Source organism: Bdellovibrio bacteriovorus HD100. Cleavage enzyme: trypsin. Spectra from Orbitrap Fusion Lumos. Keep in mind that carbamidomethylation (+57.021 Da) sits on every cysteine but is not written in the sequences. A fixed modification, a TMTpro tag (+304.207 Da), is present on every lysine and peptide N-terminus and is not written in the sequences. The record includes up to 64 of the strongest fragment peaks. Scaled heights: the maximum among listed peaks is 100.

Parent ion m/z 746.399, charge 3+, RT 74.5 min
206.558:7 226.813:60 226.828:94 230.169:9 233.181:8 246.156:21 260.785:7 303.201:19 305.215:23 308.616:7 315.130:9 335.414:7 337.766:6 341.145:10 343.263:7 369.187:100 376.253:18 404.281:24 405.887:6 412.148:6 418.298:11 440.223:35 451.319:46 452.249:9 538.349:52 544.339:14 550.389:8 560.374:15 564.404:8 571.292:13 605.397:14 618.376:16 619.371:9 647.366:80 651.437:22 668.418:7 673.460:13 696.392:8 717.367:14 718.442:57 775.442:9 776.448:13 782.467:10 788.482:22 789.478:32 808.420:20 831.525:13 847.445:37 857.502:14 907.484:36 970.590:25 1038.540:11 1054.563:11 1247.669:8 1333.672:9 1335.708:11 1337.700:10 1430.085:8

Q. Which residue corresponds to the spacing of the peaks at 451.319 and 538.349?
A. Observed difference: 87.030. Matching residue: serine (S). Residue mass: 87.032.

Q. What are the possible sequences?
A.
  M[Oxidation]IGEGVFSGQEMISK (high)

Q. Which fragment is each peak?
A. 305.22 [tag ion]; 451.32 [y1]; 452.25 [b1]; 538.35 [y2]; 651.44 [y3]; 782.47 [y4]; 808.42 [b5]; 907.48 [b6]; 1054.56 [b7]

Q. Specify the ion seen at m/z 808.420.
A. For m/z 808.420, the assignment is b5: the first 5 residues (MIGEG), charge 1+.